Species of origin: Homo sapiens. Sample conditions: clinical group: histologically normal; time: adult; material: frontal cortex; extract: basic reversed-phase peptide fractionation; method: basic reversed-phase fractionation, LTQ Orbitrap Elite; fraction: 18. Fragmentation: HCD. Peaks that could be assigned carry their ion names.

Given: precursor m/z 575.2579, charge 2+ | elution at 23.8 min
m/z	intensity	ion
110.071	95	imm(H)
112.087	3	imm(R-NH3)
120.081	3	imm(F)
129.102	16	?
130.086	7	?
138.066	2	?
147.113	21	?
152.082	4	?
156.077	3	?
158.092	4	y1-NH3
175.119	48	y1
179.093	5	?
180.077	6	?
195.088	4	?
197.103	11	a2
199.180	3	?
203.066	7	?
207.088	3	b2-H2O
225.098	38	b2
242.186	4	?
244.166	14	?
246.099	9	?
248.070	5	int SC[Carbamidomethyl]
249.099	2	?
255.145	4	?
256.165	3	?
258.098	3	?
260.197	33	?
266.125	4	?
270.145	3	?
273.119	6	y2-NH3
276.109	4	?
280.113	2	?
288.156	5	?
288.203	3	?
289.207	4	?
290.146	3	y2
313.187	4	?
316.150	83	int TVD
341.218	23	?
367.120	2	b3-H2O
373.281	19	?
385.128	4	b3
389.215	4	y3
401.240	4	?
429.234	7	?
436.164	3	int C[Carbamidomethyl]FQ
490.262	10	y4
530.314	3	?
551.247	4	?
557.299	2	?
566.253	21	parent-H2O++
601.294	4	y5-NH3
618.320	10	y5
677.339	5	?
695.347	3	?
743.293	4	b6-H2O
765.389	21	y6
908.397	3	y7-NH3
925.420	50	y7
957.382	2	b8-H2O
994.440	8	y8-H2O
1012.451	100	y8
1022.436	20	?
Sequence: HSC[Carbamidomethyl]FQTVDR
Confidence: 99%
Monoisotopic mass: 1148.5033 Da | Order not shown by the fragments: none